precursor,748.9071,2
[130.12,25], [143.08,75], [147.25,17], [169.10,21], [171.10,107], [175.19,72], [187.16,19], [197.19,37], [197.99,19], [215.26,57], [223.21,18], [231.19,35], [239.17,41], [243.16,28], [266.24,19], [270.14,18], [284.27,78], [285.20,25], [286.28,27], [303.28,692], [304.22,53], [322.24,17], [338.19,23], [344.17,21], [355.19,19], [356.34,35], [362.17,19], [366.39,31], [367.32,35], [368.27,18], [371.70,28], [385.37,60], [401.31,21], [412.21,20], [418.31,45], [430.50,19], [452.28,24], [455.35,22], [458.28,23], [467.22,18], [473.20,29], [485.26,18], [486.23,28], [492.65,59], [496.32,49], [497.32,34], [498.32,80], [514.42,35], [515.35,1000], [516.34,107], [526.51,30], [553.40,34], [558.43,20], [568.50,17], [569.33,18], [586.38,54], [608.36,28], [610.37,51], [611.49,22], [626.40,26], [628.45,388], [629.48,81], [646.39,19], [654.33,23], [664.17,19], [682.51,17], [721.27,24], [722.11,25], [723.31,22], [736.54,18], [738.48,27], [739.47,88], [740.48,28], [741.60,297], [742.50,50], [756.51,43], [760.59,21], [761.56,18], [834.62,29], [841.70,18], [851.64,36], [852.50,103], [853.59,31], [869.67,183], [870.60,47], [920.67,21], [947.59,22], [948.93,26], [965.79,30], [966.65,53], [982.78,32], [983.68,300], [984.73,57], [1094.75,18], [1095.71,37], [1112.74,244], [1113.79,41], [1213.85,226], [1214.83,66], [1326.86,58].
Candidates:
  GLLTENQLLPDQR 99%
Calculated monoisotopic mass: 1495.7995 Da | Precursor mass error: +0.1 ppm | Bonds covered: 9 of 12 | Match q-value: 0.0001 | Source protein: CHAD domain-containing protein (DR_2614, Q9RR82) | Organism: Deinococcus radiodurans | Observed mass: 1495.800 Da
Ion assignments: 175.19: y(1), 303.28: y(2), 418.31: y(3), 515.35: y(4), 741.60: y(6), 983.68: y(8), 1112.74: y(9), 1213.85: y(10), 1326.86: y(11), 171.10: b(2), 284.27: b(3), 385.37: b(4), 514.42: b(5), 756.51: b(7), 982.78: b(9), 286.28: y(2)-NH3, 401.31: y(3)-NH3, 498.32: y(4)-NH3, 966.65: y(8)-NH3, 1095.71: y(9)-NH3, 367.32: b(4)-H2O, 496.32: b(5)-H2O, 738.48: b(7)-H2O, 739.47: b(7)-NH3, 628.45: y(5) or b(6), 852.50: b(8)-NH3 or y(7)-NH3, 869.67: y(7) or b(8), 516.34: y(4) iso1, 740.48: b(7)-NH3 iso1, 742.50: y(6) iso1, 984.73: y(8) iso1, 1113.79: y(9) iso1, 1214.83: y(10) iso1

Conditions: Digestion protease: trypsin. Fragmentation type: HCD. Fragment tolerance: 0.5 m/z.